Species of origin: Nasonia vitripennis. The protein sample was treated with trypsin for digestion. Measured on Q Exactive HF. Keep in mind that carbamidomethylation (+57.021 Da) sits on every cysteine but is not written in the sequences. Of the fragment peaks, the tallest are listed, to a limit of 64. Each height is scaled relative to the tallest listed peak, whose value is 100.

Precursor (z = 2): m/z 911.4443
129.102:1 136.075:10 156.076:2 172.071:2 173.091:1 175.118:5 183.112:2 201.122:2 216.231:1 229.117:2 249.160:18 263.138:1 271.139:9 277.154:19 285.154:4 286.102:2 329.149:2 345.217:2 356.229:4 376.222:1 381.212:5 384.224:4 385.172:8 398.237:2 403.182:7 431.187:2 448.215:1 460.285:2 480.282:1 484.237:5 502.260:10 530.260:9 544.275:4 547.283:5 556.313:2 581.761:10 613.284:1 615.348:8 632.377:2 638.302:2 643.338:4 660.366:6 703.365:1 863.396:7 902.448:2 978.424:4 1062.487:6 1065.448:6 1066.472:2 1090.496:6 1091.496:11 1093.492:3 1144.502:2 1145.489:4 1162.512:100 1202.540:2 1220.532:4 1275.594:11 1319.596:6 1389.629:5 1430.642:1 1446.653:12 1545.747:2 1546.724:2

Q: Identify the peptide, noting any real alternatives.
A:
* LYVGNLPSDCNEATLR, high

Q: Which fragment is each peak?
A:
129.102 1 ?
136.075 10 immonium Y
156.076 2 ?
172.071 2 internal GN
173.091 1 internal AT
175.118 5 y1
183.112 2 ?
201.122 2 ?
216.231 1 ?
229.117 2 ?
249.160 18 a2
263.138 1 internal YV
271.139 9 internal VGN
277.154 19 b2
285.154 4 internal GNL
286.102 2 ?
329.149 2 ?
345.217 2 ?
356.229 4 ?
376.222 1 b3
381.212 5 ?
384.224 4 internal VGNL
385.172 8 ?
398.237 2 ?
403.182 7 ?
431.187 2 ?
448.215 1 ?
460.285 2 y4
480.282 1 ?
484.237 5 ?
502.260 10 ?
530.260 9 b5-NH3
544.275 4 ?
547.283 5 b5
556.313 2 ?
581.761 10 y10²⁺
613.284 1 ?
615.348 8 ?
632.377 2 ?
638.302 2 y11²⁺
643.338 4 b6-NH3
660.366 6 b6
703.365 1 y6
863.396 7 y7
902.448 2 parent-H2O²⁺
978.424 4 y8
1062.487 6 ?
1065.448 6 y9
1066.472 2 ?
1090.496 6 ?
1091.496 11 ?
1093.492 3 ?
1144.502 2 y10-H2O
1145.489 4 y10-NH3
1162.512 100 y10
1202.540 2 ?
1220.532 4 ?
1275.594 11 y11
1319.596 6 ?
1389.629 5 y12
1430.642 1 ?
1446.653 12 y13
1545.747 2 y14
1546.724 2 ?

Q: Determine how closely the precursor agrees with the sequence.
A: Taking 911.4436 as the calculated m/z, the error equals +0.7 ppm.

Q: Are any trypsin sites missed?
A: No, none.

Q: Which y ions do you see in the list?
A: y1, y4, y6, y7, y8, y9, y10, y11, y12, y13 and y14.

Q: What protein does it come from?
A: RRM domain-containing protein (A0A7M7QIR9), residues 4 to 19 (shared; other genes: 3).